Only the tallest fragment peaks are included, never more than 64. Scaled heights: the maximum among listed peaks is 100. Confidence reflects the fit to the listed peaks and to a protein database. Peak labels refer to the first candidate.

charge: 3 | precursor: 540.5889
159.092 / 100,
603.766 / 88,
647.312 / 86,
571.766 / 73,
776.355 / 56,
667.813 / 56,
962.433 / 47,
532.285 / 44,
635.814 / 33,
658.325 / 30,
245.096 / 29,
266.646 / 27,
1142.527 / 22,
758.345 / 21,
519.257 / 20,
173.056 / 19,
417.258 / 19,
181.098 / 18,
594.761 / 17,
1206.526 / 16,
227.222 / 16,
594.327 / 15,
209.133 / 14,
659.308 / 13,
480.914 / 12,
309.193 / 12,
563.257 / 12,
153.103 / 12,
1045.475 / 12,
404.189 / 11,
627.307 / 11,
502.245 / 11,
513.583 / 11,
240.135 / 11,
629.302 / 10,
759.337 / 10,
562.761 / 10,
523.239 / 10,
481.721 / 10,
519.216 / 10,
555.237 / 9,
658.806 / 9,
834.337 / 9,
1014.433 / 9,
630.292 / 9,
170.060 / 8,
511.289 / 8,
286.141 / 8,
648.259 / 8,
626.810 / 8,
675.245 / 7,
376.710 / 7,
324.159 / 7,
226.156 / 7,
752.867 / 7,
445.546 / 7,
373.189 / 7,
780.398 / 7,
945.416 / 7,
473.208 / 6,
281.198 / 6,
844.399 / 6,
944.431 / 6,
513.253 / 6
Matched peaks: imm. W 159.092 | b2 173.056 | y3(2+) 209.133 | int. KP 226.156 | int. PM[Oxidation] 245.096 | y4(2+) 266.646 | b3 286.141 | y5(2+) 324.159 | int. KPM[Oxidation] 373.189 | y3 417.258 | y10(3+) 445.546 | y7-17(2+) 473.208 | y7(2+) 481.721 | y12(3+) 502.245 | b5 511.289 | p-64(3+) 519.257 | y8-64(2+) 523.239 | y4 532.285 | y8(2+) 555.237 | y9-64(2+) 571.766 | b6-64 594.327 | y9-18(2+) 594.761 | y9(2+) 603.766 | y5-18 629.302 | y5-17 630.292 | y10-64(2+) 635.814 | y5 647.312 | b6 658.325 | y10-18(2+) 658.806 | y10-18(2+) 13C 659.308 | y10(2+) 667.813 | int. PM[Oxidation]WED 675.245 | y12(2+) 752.867 | y6-18 758.345 | y6 776.355 | b7 844.399 | y7-18 944.431 | y7-17 945.416 | y7 962.433 | y8-64 1045.475 | y9-64 1142.527 | y9 1206.526
Assignment: DGIKPM[Oxidation]WEDDRNK
Reliability: almost certain
Modifications: oxidation on M6; Calculated mass: 1618.7410 Da; Precursor error: +2.4 ppm; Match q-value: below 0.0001; Organism: Danio rerio; Measured neutral mass: 1618.745 Da; Order taken from the database: R11-K13

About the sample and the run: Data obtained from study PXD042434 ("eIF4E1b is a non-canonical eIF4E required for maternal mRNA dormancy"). Species: Danio rerio. The sample was digested using trypsin. Fragmentation | HCD.